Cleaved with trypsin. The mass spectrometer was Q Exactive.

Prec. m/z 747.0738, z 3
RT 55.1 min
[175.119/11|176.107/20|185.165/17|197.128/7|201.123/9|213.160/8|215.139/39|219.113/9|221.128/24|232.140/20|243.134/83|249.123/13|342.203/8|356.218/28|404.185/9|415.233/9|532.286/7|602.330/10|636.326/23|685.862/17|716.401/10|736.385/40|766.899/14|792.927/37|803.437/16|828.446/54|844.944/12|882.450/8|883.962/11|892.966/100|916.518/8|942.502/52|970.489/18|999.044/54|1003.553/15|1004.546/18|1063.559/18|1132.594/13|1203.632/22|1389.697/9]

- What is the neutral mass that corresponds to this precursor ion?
  In daltons, 2238.200, from (m/z − 1.00728) × 3.

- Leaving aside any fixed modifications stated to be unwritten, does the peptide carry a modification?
  No reportable modification.

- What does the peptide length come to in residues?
  It has 21 residues.

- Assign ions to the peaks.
  175.119: y1 | 636.326: y12++ | 685.862: y13++ | 736.385: y14++ | 792.927: y15++ | 828.446: y16++ | 892.966: y17++ | 942.502: y18++ | 999.044: y19++ | 1063.559: y20++ | 243.134: b2 | 356.218: b3 | 883.962: y17-H2O++ | 215.139: a2 | 185.165: internal LV-CO | 201.123: internal TV | 213.160: internal LV | 342.203: internal ELV

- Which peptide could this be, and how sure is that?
  IELVEALTVGQQAVGEAERAR (0.99)

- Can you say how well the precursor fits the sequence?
  m/z calculated: 747.0729. Resulting error: +1.2 ppm.